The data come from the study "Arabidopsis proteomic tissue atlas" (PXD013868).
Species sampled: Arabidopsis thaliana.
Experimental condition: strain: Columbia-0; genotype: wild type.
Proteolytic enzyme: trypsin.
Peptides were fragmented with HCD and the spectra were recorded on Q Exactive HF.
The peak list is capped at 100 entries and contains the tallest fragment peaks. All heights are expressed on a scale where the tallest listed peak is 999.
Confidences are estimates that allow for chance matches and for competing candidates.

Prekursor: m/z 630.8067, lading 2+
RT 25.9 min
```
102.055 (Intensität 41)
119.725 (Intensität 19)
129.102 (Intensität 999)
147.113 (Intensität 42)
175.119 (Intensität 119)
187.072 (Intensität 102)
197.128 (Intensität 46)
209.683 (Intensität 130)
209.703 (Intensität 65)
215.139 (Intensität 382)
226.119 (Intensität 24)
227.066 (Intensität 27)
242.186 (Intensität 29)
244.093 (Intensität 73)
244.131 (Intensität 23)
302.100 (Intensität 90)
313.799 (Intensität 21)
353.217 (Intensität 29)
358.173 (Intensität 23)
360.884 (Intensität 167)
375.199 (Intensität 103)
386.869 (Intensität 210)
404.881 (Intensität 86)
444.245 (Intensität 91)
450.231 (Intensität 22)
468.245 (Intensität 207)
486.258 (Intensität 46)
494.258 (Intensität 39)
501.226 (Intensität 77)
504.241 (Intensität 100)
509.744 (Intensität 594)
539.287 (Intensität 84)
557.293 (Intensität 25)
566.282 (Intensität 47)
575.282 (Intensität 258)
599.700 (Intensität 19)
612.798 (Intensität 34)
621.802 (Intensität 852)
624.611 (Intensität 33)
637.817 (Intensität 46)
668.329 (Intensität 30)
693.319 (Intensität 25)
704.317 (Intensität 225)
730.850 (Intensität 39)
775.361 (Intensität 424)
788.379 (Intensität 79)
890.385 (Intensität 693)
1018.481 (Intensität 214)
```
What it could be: {"EIKDAEAEAER": 0.99}
Modified residues: none
Formula: C51H85N15O22
Mass error: -0.4 ppm
Explained intensity: 66%
Bonds covered: 9 of 10
Observed mass: 1259.599 Da
Order not fixed by the main ion series: A9-E10
Assigned peaks: 102.055 (a1) | 175.119 (y1) | 187.072 (internal DA) | 215.139 (a2) | 242.186 (internal IK) | 244.131 (internal KD) | 353.217 (b3-H2O) | 358.173 (y3-NH3) | 375.199 (y3) | 468.245 (b4-H2O) | 486.258 (b4) | 501.226 (y9-NH3++) | 504.241 (y4) | 509.744 (y9++) | 539.287 (b5-H2O) | 557.293 (b5) | 566.282 (y10++) | 575.282 (y5) | 621.802 (p-H2O++) | 668.329 (b6-H2O) | 704.317 (y6) | 775.361 (y7) | 890.385 (y8) | 1018.481 (y9)